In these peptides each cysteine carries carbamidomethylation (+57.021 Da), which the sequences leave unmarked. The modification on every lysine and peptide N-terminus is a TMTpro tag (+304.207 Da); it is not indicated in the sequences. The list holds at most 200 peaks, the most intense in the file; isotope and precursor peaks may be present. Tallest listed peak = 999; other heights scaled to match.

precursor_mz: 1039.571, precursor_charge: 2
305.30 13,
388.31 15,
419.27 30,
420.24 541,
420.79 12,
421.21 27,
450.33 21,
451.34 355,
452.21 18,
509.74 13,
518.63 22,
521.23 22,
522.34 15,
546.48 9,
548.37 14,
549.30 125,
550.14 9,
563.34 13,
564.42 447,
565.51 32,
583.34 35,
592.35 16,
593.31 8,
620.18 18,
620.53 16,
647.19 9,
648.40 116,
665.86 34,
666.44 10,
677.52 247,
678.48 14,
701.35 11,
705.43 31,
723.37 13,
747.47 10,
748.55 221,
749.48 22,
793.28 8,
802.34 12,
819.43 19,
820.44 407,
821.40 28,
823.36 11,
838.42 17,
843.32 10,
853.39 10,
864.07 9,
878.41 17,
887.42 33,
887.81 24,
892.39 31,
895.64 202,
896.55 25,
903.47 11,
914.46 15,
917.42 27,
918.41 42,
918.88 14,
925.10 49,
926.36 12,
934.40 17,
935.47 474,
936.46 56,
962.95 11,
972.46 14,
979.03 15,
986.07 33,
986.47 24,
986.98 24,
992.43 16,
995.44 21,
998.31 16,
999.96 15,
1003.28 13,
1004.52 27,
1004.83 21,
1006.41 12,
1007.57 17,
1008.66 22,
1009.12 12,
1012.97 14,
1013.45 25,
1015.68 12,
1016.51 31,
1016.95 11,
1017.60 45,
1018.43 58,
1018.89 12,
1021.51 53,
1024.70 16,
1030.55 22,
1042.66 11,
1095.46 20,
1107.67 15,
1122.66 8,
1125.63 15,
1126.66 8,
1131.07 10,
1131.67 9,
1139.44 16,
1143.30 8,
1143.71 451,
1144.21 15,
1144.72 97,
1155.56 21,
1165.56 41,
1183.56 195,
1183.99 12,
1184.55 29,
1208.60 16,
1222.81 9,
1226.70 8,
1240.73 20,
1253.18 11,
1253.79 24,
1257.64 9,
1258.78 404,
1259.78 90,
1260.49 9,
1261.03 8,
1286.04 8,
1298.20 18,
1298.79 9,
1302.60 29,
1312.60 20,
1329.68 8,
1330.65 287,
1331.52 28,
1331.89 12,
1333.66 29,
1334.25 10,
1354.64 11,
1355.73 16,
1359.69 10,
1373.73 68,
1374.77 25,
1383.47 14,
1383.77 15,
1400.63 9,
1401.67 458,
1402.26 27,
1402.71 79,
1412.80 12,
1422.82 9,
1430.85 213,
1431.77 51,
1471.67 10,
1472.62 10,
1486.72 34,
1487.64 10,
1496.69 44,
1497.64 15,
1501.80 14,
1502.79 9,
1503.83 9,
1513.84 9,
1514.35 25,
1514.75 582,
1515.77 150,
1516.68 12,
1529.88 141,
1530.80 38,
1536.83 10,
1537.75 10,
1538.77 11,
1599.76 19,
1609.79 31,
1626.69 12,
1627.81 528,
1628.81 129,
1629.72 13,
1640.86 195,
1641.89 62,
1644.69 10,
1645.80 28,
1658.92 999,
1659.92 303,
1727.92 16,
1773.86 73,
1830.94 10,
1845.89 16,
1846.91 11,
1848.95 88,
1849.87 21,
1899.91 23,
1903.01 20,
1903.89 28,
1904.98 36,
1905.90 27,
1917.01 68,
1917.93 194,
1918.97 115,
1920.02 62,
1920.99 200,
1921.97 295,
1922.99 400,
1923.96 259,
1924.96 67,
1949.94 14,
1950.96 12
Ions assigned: 451.34 y1 +K; 564.42 y2 +L; 677.52 y3 +I; 748.55 y4 +A; 895.64 y5 +F; 1143.71 y7 +TF; 1258.78 y8 +D; 1430.85 y10 +GD; 1529.88 y11 +V; 1658.92 y12 +E; 420.24 b1 +N(deam); 549.30 b2 +E; 648.40 b3 +V; 705.43 b4 +G; 820.44 b5 +D; 935.47 b6 +D; 1183.56 b8 +TF; 1330.65 b9 +F; 1401.67 b10 +A; 1514.75 b11 +I; 1627.81 b12 +L; 1640.86 y12-H2O; 917.42 b6-H2O; 918.41 b6-NH3; 1018.43 b7-H2O; 1165.56 b8-H2O; 1312.60 b9-H2O; 1496.69 b11-H2O; 1609.79 b12-H2O; 521.23 a2; 1155.56 a8; 1302.60 a9; 1486.72 a11; 1030.55 precursor-H2O++; 452.21 y1 M+1; 550.14 b2 M+1; 565.51 y2 M+1; 678.48 y3 M+1; 749.48 y4 M+1; 821.40 b5 M+1; 896.55 y5 M+1; 936.46 b6 M+1; 1259.78 y8 M+1; 1331.52 b9 M+1; 1431.77 y10 M+1; 1497.64 b11-H2O M+1; 1515.77 b11 M+1; 1530.80 y11 M+1; 1628.81 b12 M+1; 1659.92 y12 M+1
Likeliest peptide: N(deam)EVGDDTFFAILK
Conf.: 0.95
Lower-ranked matches: none
Mods: deamidation on N1
Share of listed intensity explained: 67%
Bonds covered: 11 of 12
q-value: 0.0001
Protein's organism: Streptomyces formicae

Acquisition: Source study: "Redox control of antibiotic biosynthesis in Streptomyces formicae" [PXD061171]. The sample originates from Streptomyces formicae. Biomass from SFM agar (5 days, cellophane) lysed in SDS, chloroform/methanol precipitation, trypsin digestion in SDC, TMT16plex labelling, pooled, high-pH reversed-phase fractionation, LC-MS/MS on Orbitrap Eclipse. Sample details: material: whole-cell biomass; medium: SFM agar; time: 5 days growth. Digestion protease: trypsin. Spectra from Orbitrap Eclipse, fragmentation method CID. Fragment m/z values are accurate only to about 0.5.